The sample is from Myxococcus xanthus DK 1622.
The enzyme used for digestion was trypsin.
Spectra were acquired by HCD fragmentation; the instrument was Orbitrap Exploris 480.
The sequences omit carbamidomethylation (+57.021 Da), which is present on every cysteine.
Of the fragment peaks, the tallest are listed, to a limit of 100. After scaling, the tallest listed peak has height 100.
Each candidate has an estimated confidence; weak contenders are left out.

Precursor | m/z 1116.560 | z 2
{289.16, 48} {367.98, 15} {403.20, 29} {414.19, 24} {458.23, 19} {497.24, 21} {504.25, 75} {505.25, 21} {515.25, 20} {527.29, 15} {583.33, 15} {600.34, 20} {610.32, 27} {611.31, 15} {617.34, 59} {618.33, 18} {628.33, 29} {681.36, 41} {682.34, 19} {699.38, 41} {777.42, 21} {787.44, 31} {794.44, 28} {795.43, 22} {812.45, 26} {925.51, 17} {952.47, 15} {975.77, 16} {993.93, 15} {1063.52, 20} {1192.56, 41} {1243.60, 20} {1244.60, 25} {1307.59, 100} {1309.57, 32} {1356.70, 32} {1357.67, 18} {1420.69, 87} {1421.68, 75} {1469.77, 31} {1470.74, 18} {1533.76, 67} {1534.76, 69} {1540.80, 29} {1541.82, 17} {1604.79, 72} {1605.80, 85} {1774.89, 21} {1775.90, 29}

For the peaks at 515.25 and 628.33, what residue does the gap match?
The gap comes to 113.08. The residue that fits is leucine or isoleucine (L/I), residue mass 113.08.

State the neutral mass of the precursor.
Subtract 1.00728 from the m/z and multiply the result by 2: 2231.105 Da.

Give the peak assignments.
289.16: y2 +NR, 403.20: y3 +N, 504.25: y4 +T, 617.34: y5 +L, 787.44: y7 +GL, 1063.52: y9 +M(+15.99)E, 1192.56: y10 +E, 1307.59: y11 +D, 1420.69: y12 +L, 1533.76: y13 +L, 1604.79: y14 +A, 1774.89: y16 +GL, 458.23: b4, 515.25: b5 +G, 628.33: b6 +L, 699.38: b7 +A, 812.45: b8 +L, 1243.60: y11-CH4SO, 1469.77: y13-CH4SO, 1540.80: y14-CH4SO, 497.24: b5-H2O, 610.32: b6-H2O, 611.31: b6-NH3, 681.36: b7-H2O, 682.34: b7-NH3, 794.44: b8-H2O, 795.43: b8-NH3, 600.34: a6, 1244.60: y11-CH4SO 13C, 1534.76: y13 13C, 1605.80: y14 13C, 1775.90: y16 13C

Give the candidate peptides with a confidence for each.
TLDQGLALLDEM(+15.99)EGLLTNNR
Confidence in the match: confident

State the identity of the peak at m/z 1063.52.
At m/z 1063.52 the ion is y9, which denotes the last 9 residues (MEGLLTNNR), charge 1+.